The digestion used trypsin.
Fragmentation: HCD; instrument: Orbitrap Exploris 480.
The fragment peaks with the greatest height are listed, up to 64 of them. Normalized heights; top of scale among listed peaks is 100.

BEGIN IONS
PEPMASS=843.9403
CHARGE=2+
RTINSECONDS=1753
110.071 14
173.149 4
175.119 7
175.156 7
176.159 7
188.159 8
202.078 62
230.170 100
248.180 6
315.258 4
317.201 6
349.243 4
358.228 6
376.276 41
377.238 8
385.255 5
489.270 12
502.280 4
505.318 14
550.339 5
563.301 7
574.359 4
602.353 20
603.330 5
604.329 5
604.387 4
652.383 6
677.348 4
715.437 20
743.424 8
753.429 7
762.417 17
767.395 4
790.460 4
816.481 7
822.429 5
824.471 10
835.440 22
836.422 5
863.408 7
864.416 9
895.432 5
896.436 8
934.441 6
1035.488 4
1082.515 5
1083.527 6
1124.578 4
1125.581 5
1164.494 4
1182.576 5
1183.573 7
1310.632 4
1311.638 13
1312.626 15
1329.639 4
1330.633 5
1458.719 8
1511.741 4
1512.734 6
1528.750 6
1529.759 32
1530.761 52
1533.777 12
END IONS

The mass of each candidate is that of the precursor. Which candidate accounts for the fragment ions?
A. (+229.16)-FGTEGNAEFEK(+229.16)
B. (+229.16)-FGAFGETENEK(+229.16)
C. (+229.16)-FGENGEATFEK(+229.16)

Result: C, (+229.16)-FGENGEATFEK(+229.16). Per candidate, the matched b and y ions number 7 for A, 5 for B and 14 for C.

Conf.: 0.99
What each peak is: 230.170 (intact tag); 349.243 (a1); 376.276 (y1); 377.238 (b1); 505.318 (y2); 563.301 (b3); 652.383 (y3); 677.348 (b4); 753.429 (y4); 824.471 (y5); 835.440 (precursor-NH3++); 863.408 (b6); 934.441 (b7); 1035.488 (b8); 1124.578 (y8); 1125.581 (y8 13C); 1182.576 (b9); 1183.573 (b9 13C); 1310.632 (y10)